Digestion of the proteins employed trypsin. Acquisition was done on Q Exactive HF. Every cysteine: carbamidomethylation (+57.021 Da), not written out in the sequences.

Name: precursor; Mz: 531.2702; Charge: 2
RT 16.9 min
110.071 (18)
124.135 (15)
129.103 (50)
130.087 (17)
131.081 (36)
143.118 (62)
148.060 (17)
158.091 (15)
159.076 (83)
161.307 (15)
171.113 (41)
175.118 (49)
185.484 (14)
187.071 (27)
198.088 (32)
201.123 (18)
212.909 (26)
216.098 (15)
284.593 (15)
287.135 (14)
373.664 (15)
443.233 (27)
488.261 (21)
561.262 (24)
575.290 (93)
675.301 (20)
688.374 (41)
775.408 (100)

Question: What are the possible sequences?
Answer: SAQSLSANQR
Estimated confidence: 0.99
Other contenders: none close

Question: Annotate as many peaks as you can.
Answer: a2 131.081; y1-17 158.091; b2 159.076; y1 175.118; internal QS-18 198.088; internal SL 201.123; internal QS 216.098; b3 287.135; y8-18(2+) 443.233; y4 488.261; y5 575.290; y6 688.374; y7 775.408

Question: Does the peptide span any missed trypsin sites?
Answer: No site was missed.

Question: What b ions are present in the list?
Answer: b2 and b3.